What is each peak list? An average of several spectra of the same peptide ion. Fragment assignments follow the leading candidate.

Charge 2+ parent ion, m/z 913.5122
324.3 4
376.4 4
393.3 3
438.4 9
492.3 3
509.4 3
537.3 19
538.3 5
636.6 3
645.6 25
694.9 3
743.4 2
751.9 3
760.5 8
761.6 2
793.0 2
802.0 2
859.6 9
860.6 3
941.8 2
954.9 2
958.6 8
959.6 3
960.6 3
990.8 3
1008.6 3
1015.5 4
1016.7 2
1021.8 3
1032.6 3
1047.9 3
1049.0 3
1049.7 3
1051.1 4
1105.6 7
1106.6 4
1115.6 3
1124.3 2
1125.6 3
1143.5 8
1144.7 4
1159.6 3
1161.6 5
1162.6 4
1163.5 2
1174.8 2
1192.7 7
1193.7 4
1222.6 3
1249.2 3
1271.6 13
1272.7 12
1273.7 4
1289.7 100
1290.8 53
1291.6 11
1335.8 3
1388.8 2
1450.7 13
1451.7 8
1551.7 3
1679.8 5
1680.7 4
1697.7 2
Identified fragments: b3 = 324.3; y3 = 376.4; b4 = 438.4; a5 = 509.4; b5 = 537.3; b5 isotope = 538.3; y11 2+ = 645.6; y12 2+ = 694.9; y13 2+ = 751.9; y6 = 760.5; y6 isotope = 761.6; y7 = 859.6; y7 isotope = 860.6; y8 = 958.6; y8 isotope = 959.6; b10-NH3 = 1049.7; y9 = 1105.6; y9 isotope = 1106.6; y10-H2O = 1174.8; y10 = 1192.7; y10 isotope = 1193.7; b11 = 1222.6; y11-H2O = 1271.6; y11-H2O isotope = 1272.7; y11 = 1289.7; y11 isotope = 1290.8; b12 = 1335.8; y12 = 1388.8; b13 = 1450.7; b13 isotope = 1451.7; b14 = 1551.7; b15 = 1679.8; b15 isotope = 1680.7
Ranking:
1. Q(pyro)IVNVPSFVVRLDTQK - high, 99%
Mods: cyclisation to pyroglutamate on Q1
Molecular formula: C83H136N22O24
Calculated monoisotopic mass: 1825.0098 Da
Share of listed intensity explained: 77%
Bonds covered: 13 of 15
Order not shown by the fragments: Q1-V3

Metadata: Species of origin: Schizosaccharomyces pombe. Fragmentation was done with CID. MS2 resolution: low (0.5 m/z tolerance).